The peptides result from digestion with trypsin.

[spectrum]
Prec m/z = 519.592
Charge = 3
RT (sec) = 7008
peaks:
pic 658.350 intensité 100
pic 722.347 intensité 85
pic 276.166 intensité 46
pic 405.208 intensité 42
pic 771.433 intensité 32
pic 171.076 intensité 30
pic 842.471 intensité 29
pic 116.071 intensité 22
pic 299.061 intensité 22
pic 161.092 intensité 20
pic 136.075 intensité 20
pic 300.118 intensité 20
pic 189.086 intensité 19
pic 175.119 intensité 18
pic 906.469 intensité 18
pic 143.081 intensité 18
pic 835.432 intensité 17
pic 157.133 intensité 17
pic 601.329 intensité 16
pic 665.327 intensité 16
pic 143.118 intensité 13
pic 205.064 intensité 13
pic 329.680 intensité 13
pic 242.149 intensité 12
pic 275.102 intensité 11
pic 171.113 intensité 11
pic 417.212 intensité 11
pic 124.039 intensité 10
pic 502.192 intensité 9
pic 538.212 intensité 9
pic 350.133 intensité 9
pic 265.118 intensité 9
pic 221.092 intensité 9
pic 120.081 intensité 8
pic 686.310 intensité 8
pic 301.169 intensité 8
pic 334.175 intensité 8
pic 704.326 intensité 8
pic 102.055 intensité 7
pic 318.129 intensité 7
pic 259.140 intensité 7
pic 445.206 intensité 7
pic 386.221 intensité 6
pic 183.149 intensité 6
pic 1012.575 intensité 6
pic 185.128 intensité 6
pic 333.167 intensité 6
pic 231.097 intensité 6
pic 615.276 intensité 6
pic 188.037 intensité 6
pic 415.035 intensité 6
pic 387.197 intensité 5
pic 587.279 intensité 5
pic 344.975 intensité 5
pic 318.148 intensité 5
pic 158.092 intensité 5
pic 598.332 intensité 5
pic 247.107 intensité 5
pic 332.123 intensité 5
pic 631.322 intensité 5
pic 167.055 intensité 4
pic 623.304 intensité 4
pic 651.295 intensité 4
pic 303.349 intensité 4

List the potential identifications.
STEYGIALGM[+15.9949]IETR [secure, 99%]

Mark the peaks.
175.119 = y1+; 276.166 = y2+; 405.208 = y3+; 665.327 = y5+; 333.167 = y5++; 906.469 = y8+; 189.086 = b2+; 318.129 = b3+; 538.212 = b5+; 651.295 = b6+; 158.092 = y1-NH3+; 259.140 = y2-NH3+; 387.197 = y3-H2O+; 601.329 = y5-CH4SO+; 301.169 = y5-CH4SO++; 658.350 = y6-CH4SO+; 771.433 = y7-CH4SO+; 842.471 = y8-CH4SO+; 1012.575 = y10-CH4SO+; 171.076 = b2-H2O+; 300.118 = b3-H2O+; 704.326 = b7-H2O+; 161.092 = a2+; 623.304 = a6+; 143.118 = internal GI-CO; 157.133 = internal IA-CO; 171.113 = internal GI; 185.128 = internal IA; 205.064 = internal GM[+15.9949]; 221.092 = internal YG; 231.097 = internal TE; 242.149 = internal GIA; 318.148 = internal LGM[+15.9949]; 332.123 = internal EYG-H2O; 334.175 = internal YGI; 350.133 = internal EYG; 102.055 = immonium E; 136.075 = immonium Y

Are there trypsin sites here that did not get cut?
No, none.

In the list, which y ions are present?
y1, y2, y3, y5 and y8.